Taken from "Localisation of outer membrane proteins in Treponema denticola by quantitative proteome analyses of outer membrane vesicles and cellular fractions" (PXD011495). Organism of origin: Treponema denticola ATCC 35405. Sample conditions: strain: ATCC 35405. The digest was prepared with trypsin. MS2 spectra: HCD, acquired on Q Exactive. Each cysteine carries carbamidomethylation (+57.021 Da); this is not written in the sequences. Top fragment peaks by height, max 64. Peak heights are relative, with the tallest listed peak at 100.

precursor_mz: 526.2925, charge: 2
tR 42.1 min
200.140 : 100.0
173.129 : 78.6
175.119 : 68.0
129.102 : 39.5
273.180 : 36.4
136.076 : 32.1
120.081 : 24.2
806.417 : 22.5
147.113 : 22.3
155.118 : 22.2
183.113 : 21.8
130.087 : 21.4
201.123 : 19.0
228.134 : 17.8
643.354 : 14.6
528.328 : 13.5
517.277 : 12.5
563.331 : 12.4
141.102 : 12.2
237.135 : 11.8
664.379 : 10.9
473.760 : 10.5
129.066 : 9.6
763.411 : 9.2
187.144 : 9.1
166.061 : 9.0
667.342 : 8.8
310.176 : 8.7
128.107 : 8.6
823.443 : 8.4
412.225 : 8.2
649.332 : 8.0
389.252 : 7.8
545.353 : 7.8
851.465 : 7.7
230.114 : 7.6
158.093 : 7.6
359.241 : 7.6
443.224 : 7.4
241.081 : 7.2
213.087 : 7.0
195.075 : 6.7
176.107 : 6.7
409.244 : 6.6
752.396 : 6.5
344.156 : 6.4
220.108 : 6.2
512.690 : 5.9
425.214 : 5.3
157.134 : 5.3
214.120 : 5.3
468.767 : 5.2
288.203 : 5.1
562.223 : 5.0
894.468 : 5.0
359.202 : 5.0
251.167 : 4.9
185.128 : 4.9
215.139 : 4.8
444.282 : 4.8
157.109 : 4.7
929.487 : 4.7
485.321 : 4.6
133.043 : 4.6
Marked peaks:
y(1)	147.113
y(2)	310.176
y(3)	409.244
y(6)	752.396
y(7)	851.465
b(2)	201.123
y(1)-H2O	129.102
y(1)-NH3	130.087
b(2)-H2O	183.113
a(2)	173.129
internal NTQ	344.156
internal VNTQ	443.224
Imm-Y	136.076
Rank 1: SIVNTQVYK
Confidence: very strong, 99%
Other possibilities: none in contention
PTMs: none | Formula: C47H78N12O15 | Theoretical neutral mass: 1050.5710 Da | Share of listed intensity explained: 31% | Bonds covered: 5 of 8 | Protein: Sulfotransferase domain-containing protein (TDE_1428, Q73MS9) | Residues: 314-322 | Precursor neutral mass: 1050.570 Da